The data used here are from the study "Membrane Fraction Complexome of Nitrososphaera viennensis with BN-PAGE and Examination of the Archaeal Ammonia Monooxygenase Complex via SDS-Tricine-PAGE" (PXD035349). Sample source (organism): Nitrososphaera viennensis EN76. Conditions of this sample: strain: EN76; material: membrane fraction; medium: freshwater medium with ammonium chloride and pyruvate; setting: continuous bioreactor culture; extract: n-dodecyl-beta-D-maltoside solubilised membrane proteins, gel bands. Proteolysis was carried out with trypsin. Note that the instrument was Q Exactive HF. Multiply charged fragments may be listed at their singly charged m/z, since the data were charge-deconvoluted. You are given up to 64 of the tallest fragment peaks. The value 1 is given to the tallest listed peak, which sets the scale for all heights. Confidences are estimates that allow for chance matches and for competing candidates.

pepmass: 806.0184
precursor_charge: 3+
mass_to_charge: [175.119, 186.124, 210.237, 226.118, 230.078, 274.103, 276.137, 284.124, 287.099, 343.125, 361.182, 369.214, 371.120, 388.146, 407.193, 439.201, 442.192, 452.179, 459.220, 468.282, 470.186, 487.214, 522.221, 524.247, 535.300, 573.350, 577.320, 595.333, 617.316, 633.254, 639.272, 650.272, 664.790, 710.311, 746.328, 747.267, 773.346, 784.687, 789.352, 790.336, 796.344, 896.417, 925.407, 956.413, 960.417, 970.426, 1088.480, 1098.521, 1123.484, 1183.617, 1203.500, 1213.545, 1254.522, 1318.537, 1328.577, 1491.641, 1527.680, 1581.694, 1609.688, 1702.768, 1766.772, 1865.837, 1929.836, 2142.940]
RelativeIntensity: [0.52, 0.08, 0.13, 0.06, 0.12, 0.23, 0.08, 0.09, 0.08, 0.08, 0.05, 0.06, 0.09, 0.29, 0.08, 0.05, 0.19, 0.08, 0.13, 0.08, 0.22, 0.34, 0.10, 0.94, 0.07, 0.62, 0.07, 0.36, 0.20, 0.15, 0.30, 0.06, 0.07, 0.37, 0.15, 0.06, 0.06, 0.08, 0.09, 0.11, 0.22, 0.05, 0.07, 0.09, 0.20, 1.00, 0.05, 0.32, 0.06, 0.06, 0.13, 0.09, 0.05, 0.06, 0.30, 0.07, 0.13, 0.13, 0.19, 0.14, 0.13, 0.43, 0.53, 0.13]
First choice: TGDNVYM(ox)KYN(deam)DKYPADYADR
Confidence: near certain, 99%
Modified residues: oxidation on M7 and deamidation on N10 | Explained intensity: 77% | Bond coverage: 15 of 19 | From protein: Uncharacterized protein (NVIE_016740, A0A060HS03) | Taxon: Nitrososphaera viennensis | Residues the ladder does not order: T1-D3, M7-K8, A18-D19
Identified fragments:
y8+: 970.43
y4+: 524.25
y15+: 1929.84
y1+: 175.12
y15-CH4SO+: 1865.84
y6+: 710.31
b5+: 487.21
y9+: 1098.52
y11+: 1328.58
y5+: 639.27
b4+: 388.15
b3+: 274.10
b5-NH3+: 470.19
b13-H2O++: 796.34
b13+: 1609.69
y12++: 746.33
b6-NH3+: 633.25
y14-CH4SO+: 1702.77
a5+: 459.22
y17+: 2142.94
a13+: 1581.69
y14+: 1766.77
b10+: 1203.50
DN internal: 230.08
y7-NH3+: 790.34
KYN(deam)D internal: 522.22
y10+: 1213.55
PAD internal: 284.12
y7-H2O+: 789.35
y15-H2O++: 956.41
b4-NH3+: 371.12
M(ox)K internal: 276.14
GDN internal: 287.10
KYN(deam) internal: 407.19
parent-CH4SO+++: 784.69
y11++: 664.79
b8+: 925.41
y12+: 1491.64
b6+: 650.27
b11+: 1318.54
b11-CH4SO+: 1254.52
b9+: 1088.48
YM(ox)K internal: 439.20
y3+: 361.18